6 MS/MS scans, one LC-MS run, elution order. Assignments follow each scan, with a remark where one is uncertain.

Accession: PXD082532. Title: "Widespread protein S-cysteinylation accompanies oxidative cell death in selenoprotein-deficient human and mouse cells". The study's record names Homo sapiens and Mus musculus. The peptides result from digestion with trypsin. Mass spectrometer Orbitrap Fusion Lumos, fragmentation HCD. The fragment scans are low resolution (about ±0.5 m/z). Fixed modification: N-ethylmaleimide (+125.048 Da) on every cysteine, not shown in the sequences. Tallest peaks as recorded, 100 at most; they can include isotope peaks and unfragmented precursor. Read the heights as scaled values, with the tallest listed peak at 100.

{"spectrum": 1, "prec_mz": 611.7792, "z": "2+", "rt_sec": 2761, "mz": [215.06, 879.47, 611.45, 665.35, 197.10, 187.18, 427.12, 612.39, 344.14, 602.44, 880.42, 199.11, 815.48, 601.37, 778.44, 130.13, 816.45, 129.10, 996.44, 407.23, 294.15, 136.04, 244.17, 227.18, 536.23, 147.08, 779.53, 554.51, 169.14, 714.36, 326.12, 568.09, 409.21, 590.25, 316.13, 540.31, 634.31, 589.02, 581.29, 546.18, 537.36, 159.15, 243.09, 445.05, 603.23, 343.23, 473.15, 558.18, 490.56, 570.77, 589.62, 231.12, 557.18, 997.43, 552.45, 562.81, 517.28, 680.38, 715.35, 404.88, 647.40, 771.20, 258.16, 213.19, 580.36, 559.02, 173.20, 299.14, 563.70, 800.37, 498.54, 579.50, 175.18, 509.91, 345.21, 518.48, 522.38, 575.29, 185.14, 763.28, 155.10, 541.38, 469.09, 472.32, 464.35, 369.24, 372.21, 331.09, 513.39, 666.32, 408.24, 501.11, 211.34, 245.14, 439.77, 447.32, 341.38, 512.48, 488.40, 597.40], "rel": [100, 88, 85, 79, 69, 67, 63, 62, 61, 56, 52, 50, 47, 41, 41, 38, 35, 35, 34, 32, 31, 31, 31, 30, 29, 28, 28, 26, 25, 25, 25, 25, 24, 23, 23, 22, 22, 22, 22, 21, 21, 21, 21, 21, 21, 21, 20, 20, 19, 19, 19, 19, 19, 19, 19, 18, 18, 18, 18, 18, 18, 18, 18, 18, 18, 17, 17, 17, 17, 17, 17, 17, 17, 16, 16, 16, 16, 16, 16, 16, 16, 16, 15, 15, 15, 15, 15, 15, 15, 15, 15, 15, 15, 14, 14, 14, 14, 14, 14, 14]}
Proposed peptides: {"EGEELEELM[Oxidation]K": "firm"}
Modifications: oxidation on M9 | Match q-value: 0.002
Fragment assignments: 147.08 y1 | 294.15 y2 | 407.23 y3 | 536.23 y4 | 665.35 y5 | 778.44 y6 | 187.18 b2 | 316.13 b3 | 558.18 b5 | 129.10 y1-H2O | 169.14 b2-H2O | 427.12 b4-H2O | 159.15 a2 | 666.32 y5 isotope

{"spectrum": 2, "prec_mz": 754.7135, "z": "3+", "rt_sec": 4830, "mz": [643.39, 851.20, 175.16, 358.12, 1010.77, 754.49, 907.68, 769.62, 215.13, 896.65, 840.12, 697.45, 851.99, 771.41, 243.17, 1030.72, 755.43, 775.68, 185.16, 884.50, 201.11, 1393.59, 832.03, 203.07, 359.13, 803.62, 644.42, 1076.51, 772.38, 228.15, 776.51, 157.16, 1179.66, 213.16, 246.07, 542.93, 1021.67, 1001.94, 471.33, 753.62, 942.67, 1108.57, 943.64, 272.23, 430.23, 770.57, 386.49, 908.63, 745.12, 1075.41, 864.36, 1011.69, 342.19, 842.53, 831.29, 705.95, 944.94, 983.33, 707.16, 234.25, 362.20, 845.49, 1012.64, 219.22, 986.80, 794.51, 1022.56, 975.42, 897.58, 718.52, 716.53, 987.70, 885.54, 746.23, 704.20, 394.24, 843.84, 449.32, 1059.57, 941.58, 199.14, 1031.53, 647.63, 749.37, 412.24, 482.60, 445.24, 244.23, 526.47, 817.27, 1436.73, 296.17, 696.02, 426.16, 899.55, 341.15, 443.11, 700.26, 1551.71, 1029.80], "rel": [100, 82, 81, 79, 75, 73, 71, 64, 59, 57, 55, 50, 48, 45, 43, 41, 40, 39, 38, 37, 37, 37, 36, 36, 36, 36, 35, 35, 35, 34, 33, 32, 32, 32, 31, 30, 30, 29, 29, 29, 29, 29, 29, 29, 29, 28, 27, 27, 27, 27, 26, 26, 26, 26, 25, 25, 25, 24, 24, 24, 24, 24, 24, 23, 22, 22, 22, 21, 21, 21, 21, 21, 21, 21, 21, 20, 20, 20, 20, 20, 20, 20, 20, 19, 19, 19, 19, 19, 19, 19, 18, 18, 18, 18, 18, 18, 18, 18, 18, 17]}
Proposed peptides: {"TTSSAIYMN[Deamidated]LASHIQPGTVNR": "fair", "TTSSAIYMNLASHIQPGTVNR picked at isotope +1": "speculative"}
The 1 Da shift has two readings: isotope or deamidation.
Fragment assignments for the first candidate: 175.16 y1 | 643.39 y6 | 771.41 y7 | 884.50 y8 | 1108.57 y10 | 1179.66 y11 | 851.20 y15^2 | 1030.72 y19^2 | 203.07 b2 | 157.16 y1-H2O | 842.53 y15-H2O^2 | 430.23 b5-H2O | 1021.67 y9 or y19-H2O^2 | 644.42 y6 isotope | 885.54 y8 isotope

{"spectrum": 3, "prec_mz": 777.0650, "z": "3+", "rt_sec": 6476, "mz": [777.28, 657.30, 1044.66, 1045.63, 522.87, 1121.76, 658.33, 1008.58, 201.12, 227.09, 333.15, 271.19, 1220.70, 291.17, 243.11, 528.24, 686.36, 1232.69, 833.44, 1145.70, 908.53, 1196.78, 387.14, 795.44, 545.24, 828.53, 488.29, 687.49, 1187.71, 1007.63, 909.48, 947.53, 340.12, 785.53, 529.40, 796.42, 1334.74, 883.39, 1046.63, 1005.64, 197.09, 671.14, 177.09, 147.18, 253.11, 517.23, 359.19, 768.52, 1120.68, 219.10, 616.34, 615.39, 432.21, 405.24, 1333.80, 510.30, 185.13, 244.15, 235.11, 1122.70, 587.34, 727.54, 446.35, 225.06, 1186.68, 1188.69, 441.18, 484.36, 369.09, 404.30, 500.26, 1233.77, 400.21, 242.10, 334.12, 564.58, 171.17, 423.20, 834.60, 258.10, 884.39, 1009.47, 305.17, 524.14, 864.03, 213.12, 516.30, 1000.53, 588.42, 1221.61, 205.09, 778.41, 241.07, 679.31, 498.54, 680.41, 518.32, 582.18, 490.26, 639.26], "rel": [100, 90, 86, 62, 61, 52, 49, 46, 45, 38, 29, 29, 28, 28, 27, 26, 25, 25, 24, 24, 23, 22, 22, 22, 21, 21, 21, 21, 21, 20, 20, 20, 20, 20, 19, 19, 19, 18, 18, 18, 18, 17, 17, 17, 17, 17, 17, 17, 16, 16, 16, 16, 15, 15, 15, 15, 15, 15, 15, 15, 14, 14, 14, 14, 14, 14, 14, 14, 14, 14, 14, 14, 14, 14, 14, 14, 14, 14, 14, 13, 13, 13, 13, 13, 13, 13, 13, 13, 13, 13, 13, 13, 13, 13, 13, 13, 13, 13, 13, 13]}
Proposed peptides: {"[Acetyl]-VEEQEPELTSTPNFVVEVIK": "good"}
Modifications: acetylation on the N-terminus | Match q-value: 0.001
Fragment assignments: 147.18 y1 | 359.19 y3 | 488.29 y4 | 587.34 y5 | 686.36 y6 | 833.44 y7 | 947.53 y8 | 1044.66 y9 | 522.87 y9^2 | 1145.70 y10 | 1232.69 y11 | 1333.80 y12 | 271.19 b2 | 400.21 b3 | 528.24 b4 | 657.30 b5 | 883.39 b7 | 253.11 b2-H2O | 639.26 b5-H2O | 243.11 a2 | 500.26 a4 | 658.33 b5 isotope | 834.60 y7 isotope | 884.39 b7 isotope | 1045.63 y9 isotope | 1233.77 y11 isotope

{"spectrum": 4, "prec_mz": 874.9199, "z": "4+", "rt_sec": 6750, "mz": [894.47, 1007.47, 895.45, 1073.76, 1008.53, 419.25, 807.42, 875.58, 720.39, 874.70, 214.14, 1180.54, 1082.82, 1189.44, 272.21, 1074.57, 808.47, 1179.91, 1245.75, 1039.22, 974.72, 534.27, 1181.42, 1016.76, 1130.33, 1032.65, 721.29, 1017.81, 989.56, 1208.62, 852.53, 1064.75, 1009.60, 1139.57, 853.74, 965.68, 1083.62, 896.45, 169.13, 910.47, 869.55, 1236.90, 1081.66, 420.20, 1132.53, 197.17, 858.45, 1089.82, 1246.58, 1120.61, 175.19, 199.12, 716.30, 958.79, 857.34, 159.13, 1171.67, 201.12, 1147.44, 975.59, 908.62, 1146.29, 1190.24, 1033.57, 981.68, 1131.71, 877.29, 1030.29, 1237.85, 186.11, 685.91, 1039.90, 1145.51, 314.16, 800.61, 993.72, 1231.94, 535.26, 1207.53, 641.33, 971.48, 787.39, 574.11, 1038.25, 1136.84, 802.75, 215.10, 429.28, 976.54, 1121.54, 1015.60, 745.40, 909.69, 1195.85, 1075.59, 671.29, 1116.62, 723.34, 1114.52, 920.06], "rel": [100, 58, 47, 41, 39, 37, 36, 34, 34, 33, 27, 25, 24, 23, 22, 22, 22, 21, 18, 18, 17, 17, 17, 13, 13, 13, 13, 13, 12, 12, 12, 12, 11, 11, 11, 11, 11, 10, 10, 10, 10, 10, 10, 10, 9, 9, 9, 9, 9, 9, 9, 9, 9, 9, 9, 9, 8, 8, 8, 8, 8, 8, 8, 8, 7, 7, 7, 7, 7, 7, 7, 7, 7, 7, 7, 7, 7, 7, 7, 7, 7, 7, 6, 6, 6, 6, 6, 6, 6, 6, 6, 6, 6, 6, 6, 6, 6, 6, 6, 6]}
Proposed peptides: {"VNPN[Deamidated]GHTYTFIDKVDLTDEESLLSSWDFPR": "good"}
Modifications: deamidation on N4 | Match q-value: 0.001
Fragment assignments: 175.19 y1 | 272.21 y2 | 419.25 y3 | 534.27 y4 | 720.39 y5 | 807.42 y6 | 894.47 y7 | 1007.47 y8 | 1120.61 y9 | 1207.53 y10 | 214.14 b2 | 1132.53 b10 | 908.62 b16^2 | 1016.76 b18^2 | 1145.51 b20^2 | 989.56 y8-H2O | 197.17 b2-NH3 | 1114.52 b10-H2O | 186.11 a2 | 1245.75 b22^2 or b11 | 159.13 Imm-W | 420.20 y3 isotope | 535.26 y4 isotope | 808.47 y6 isotope | 895.45 y7 isotope | 1008.53 y8 isotope | 1121.54 y9 isotope

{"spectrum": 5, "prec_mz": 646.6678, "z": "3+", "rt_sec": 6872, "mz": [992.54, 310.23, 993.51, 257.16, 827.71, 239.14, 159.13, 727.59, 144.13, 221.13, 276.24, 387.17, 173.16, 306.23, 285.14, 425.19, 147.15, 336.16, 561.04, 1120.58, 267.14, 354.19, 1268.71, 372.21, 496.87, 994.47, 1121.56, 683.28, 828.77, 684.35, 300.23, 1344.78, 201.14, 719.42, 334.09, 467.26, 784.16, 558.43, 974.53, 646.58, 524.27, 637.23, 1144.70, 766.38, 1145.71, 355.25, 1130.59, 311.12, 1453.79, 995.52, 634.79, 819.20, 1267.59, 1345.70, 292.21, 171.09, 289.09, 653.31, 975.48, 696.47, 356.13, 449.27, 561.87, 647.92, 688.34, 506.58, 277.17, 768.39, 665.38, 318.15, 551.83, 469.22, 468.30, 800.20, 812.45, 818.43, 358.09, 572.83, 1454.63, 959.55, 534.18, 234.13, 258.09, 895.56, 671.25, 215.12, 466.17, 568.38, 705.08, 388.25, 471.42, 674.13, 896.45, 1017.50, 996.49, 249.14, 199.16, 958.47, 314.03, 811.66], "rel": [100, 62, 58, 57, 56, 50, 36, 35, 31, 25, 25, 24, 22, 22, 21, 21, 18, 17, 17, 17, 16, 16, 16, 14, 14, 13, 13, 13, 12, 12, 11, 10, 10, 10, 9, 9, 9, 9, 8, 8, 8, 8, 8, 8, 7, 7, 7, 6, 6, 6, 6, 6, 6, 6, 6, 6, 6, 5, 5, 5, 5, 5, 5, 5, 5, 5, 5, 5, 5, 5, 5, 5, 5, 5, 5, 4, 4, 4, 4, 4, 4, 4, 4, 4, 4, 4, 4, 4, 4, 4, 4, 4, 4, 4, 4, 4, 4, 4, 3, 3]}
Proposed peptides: {"[Acetyl]-EISLWFKPEELVDYK": "fair"}
Fragment assignments: 147.15 y1 | 310.23 y2 | 425.19 y3 | 524.27 y4 | 766.38 y6 | 895.56 y7 | 992.54 y8 | 496.87 y8^2 | 1120.58 y9 | 561.04 y9^2 | 1267.59 y10 | 1453.79 y11 | 727.59 y11^2 | 784.16 y12^2 | 827.71 y13^2 | 285.14 b2 | 372.21 b3 | 336.16 b5^2 | 818.43 b6 | 292.21 y2-H2O | 974.53 y8-H2O | 267.14 b2-H2O | 354.19 b3-H2O | 467.26 b4-H2O | 653.31 b5-H2O | 144.13 a1 | 257.16 a2 | 159.13 Imm-W | 993.51 y8 isotope | 1121.56 y9 isotope | 1454.63 y11 isotope

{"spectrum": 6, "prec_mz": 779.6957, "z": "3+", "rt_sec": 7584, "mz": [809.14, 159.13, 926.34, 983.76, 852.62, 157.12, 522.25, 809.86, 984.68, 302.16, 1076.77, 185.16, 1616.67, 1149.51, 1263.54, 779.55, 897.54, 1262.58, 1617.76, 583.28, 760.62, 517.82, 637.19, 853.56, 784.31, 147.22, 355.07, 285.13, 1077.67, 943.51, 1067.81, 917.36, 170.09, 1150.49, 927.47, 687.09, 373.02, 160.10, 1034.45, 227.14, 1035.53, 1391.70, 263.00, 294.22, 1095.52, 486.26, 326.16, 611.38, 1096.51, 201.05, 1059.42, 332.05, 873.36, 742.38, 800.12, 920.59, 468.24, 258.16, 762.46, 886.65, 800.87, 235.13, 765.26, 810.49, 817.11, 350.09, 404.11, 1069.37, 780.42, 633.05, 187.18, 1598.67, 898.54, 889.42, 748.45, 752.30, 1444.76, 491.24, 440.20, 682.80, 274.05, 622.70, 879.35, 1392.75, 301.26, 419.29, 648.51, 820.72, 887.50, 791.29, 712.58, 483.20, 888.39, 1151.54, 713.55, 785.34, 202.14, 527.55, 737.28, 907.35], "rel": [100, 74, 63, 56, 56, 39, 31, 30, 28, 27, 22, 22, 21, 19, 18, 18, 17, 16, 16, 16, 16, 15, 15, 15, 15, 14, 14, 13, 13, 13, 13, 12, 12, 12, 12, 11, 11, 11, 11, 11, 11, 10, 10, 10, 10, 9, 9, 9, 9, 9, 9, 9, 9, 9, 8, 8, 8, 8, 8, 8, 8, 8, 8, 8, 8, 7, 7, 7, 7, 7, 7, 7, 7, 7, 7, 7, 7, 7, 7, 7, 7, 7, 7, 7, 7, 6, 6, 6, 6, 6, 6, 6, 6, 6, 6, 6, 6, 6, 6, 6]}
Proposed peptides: {"LAWDFSPEQLDHLFDCFK picked at isotope +1": "firm"}
Modifications: only the fixed ones | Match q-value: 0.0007
Fragment assignments: 147.22 y1 | 294.22 y2 | 522.25 y3 | 637.19 y4 | 784.31 y5 | 897.54 y6 | 1034.45 y7 | 517.82 y7^2 | 1149.51 y8 | 1262.58 y9 | 760.62 y11^2 | 1616.67 y12 | 809.14 y12^2 | 852.62 y13^2 | 926.34 y14^2 | 983.76 y15^2 | 1076.77 y16^2 | 185.16 b2 | 486.26 b4 | 1095.52 b17^2 | 879.35 y6-H2O | 468.24 b4-H2O | 157.12 a2 | 159.13 Imm-W | 785.34 y5 isotope | 898.54 y6 isotope | 1150.49 y8 isotope | 1617.76 y12 isotope